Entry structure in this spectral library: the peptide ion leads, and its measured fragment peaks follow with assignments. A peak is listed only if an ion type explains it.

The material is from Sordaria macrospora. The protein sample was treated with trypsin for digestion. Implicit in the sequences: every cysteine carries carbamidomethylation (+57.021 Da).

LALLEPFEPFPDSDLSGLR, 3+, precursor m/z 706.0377
175.119 (I=24) <y1>
185.092 (I=26) <internal PD-CO>
185.128 (I=72) <b2>
199.181 (I=12) <internal LL-CO>
213.087 (I=43) <internal PD>
217.133 (I=190) <internal PF-CO>
227.102 (I=11) <internal EP>
227.175 (I=16) <internal LL>
243.134 (I=29) <internal LE>
245.128 (I=125) <internal PF>
277.118 (I=32) <internal FE>
298.212 (I=87) <b3>
300.118 (I=15) <internal PDS>
345.224 (I=22) <y3>
356.218 (I=26) <internal LLE>
374.170 (I=140) <internal EPF>
383.302 (I=14) <a4>
411.296 (I=19) <b4>
415.148 (I=29) <internal PDSD>
427.254 (I=67) <internal ALLE>
432.256 (I=65) <y4>
487.256 (I=31) <internal LEPF>
503.215 (I=10) <internal EPFE>
512.345 (I=21) <a5>
540.344 (I=52) <b5>
545.341 (I=118) <y5>
618.289 (I=26) <internal PFEPF>
637.396 (I=19) <b6>
660.368 (I=39) <y6>
729.386 (I=16) <y7-H2O>
730.376 (I=11) <y7-NH3>
747.399 (I=223) <y7>
784.460 (I=48) <b7>
844.417 (I=15) <y8-H2O>
862.429 (I=170) <y8>
885.509 (I=11) <a8>
913.502 (I=103) <b8>
941.465 (I=29) <y9-H2O>
959.478 (I=999) <y9>
1106.556 (I=44) <y10>
1186.571 (I=11) <y11-NH3>
1203.603 (I=256) <y11>
Probability correct: 0.99

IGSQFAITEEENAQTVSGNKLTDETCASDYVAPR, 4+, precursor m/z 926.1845
255.144 (I=75) <y2-NH3>
272.172 (I=517) <y2>
343.208 (I=719) <y3>
386.203 (I=83) <b4>
420.188 (I=71) <internal GSQF>
442.277 (I=353) <y4>
533.272 (I=89) <b5>
586.302 (I=206) <b6-H2O>
604.312 (I=251) <b6>
605.338 (I=764) <y5>
699.377 (I=138) <b7-H2O>
717.392 (I=544) <b7>
720.366 (I=340) <y6>
807.401 (I=999) <y7>
878.436 (I=829) <y8>
929.458 (I=78) <b9-H2O>
1038.466 (I=546) <y9>
1139.513 (I=369) <y10>
1268.553 (I=273) <y11>
1332.625 (I=77) <b25++>
1390.632 (I=155) <b13>
1484.645 (I=288) <y13>
1597.698 (I=149) <y14>
1619.747 (I=135) <b15>
1896.876 (I=242) <y17>
1983.912 (I=767) <y18>
2082.964 (I=365) <y19>
2184.016 (I=534) <y20>
2295.038 (I=240) <y21-NH3>
2312.060 (I=183) <y21>
Probability correct: 0.99

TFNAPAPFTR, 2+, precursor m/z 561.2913
87.056 (I=116) <imm(N)>
120.081 (I=73) <imm(F)>
141.103 (I=18) <internal AP-CO>
158.092 (I=70) <y1-NH3>
169.096 (I=26) <internal AP>
175.119 (I=47) <y1>
186.087 (I=49) <internal NA>
221.128 (I=633) <a2>
249.123 (I=218) <b2>
262.118 (I=52) <internal FN>
333.156 (I=16) <internal FNA>
335.173 (I=16) <a3>
344.693 (I=37) <y6++>
346.176 (I=13) <internal PFT>
363.165 (I=167) <b3>
416.190 (I=12) <b4-H2O>
434.202 (I=56) <b4>
503.260 (I=54) <y4-NH3>
520.287 (I=138) <y4>
591.324 (I=61) <y5>
671.353 (I=32) <y6-NH3>
688.377 (I=999) <y6>
759.413 (I=177) <y7>
856.428 (I=65) <y8-NH3>
873.458 (I=363) <y8>
Probability correct: 0.99

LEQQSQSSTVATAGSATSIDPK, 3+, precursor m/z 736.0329
155.082 (I=56) <internal AT-H2O>
171.113 (I=42) <internal VA>
173.092 (I=80) <internal AT>
215.138 (I=157) <a2>
216.098 (I=47) <internal QS>
226.155 (I=73) <y2-H2O>
243.134 (I=166) <b2>
244.165 (I=921) <y2>
257.125 (I=54) <internal QQ>
359.192 (I=170) <y3>
371.189 (I=110) <b3>
499.252 (I=212) <b4>
559.306 (I=87) <y5>
568.265 (I=33) <b5-H2O>
586.281 (I=122) <b5>
660.358 (I=214) <y6>
696.329 (I=42) <b6-H2O>
714.335 (I=110) <b6>
731.388 (I=190) <y7>
801.378 (I=74) <b7>
818.416 (I=204) <y8>
858.427 (I=48) <y9-NH3>
875.444 (I=999) <y9>
946.478 (I=200) <y10>
971.436 (I=273) <b9-H2O>
989.456 (I=67) <b9>
1047.527 (I=188) <y11>
1071.494 (I=38) <b10-NH3>
1100.556 (I=62) <y12-H2O>
1101.549 (I=73) <y12-NH3>
1118.554 (I=98) <y12>
1475.743 (I=35) <y16-NH3>
Probability correct: 0.99

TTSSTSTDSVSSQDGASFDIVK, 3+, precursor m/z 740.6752
157.059 (I=77) <internal SS-H2O>
171.076 (I=33) <internal TS-H2O>
175.071 (I=74) <internal SS>
175.107 (I=235) <a2>
185.092 (I=111) <b2-H2O>
189.088 (I=31) <internal TS>
203.102 (I=272) <b2>
216.097 (I=158) <internal SQ>
244.093 (I=115) <internal QD>
246.181 (I=198) <y2>
272.123 (I=103) <b3-H2O>
285.119 (I=52) <internal SSQ-H2O>
303.127 (I=38) <internal SSQ>
331.123 (I=77) <internal SQD>
350.134 (I=101) <internal SFD>
359.156 (I=115) <b4-H2O>
359.266 (I=84) <y3>
418.156 (I=79) <internal SSQD>
463.218 (I=44) <internal SFDI>
474.290 (I=155) <y4>
547.233 (I=42) <b6-H2O>
621.359 (I=175) <y5>
708.393 (I=658) <y6>
779.423 (I=188) <y7>
781.316 (I=103) <b8>
836.451 (I=838) <y8>
850.342 (I=260) <b9-H2O>
868.350 (I=70) <b9>
933.462 (I=77) <y9-H2O>
951.477 (I=999) <y9>
1062.517 (I=226) <y10-NH3>
1079.529 (I=98) <y10>
1166.562 (I=245) <y11>
1236.583 (I=54) <y12-NH3>
1253.590 (I=235) <y12>
Probability correct: 0.99

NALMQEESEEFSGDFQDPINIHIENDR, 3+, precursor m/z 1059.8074
258.107 (I=27) <internal QE>
260.106 (I=23) <internal MQ>
271.176 (I=61) <a3>
281.161 (I=37) <b3-H2O>
282.144 (I=49) <b3-NH3>
299.171 (I=395) <b3>
325.185 (I=26) <internal PIN>
346.125 (I=19) <internal EES>
387.152 (I=27) <internal QEE>
389.147 (I=15) <internal MQE>
392.190 (I=21) <y6++>
404.190 (I=50) <y3>
430.214 (I=29) <b4>
518.190 (I=40) <internal MQEE>
533.231 (I=175) <y4>
541.245 (I=15) <b5-NH3>
646.316 (I=144) <y5>
687.310 (I=26) <b6>
783.373 (I=352) <y6>
896.459 (I=100) <y7>
935.428 (I=30) <y16++>
1010.509 (I=204) <y8>
1203.624 (I=40) <y10-NH3>
1220.633 (I=999) <y10>
1237.533 (I=20) <y21-NH3++>
1246.041 (I=12) <y21++>
1302.047 (I=27) <y22-NH3++>
1335.669 (I=153) <y11>
1366.079 (I=33) <y23-NH3++>
1431.610 (I=14) <y24-NH3++>
1463.701 (I=34) <y12>
1610.781 (I=58) <y13>
1725.789 (I=16) <y14>
2016.911 (I=104) <y17>
2145.970 (I=50) <y18>
Probability correct: 0.99